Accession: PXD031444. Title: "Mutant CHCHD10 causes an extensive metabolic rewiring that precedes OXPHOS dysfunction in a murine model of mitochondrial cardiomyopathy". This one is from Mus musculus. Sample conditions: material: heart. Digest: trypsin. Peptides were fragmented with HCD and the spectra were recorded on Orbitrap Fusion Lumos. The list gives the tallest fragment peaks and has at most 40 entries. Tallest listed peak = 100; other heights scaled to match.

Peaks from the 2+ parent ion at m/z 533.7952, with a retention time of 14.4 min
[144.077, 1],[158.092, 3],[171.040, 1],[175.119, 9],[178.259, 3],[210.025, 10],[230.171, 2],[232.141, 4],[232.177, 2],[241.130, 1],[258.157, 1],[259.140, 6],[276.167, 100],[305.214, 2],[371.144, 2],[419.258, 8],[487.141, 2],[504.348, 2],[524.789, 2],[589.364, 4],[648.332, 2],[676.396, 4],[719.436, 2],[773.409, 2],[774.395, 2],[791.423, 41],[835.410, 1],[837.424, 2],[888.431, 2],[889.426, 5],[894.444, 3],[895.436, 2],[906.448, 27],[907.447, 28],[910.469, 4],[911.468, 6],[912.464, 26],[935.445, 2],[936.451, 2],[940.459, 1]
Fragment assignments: y1 at 175.119; y2 at 276.167; y6 at 648.332; b1 at 419.258; b3 at 589.364; b4 at 676.396; b5 at 791.423; y1-NH3 at 158.092; y2-H2O at 258.157; y2-NH3 at 259.140; b5-H2O at 773.409; b5-NH3 at 774.395; a2 at 504.348; precursor-H2O 2+ at 524.789; tag ion at 305.214
Shortlist:
1) [TMTpro]-NLGSDTR [near certain, 99%]
Mods: a TMTpro tag on the N-terminus | Monoisotopic mass: 1065.5739 Da | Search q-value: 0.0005 | Precursor neutral mass: 1065.576 Da | Order not fixed by the main ion series: L2-G3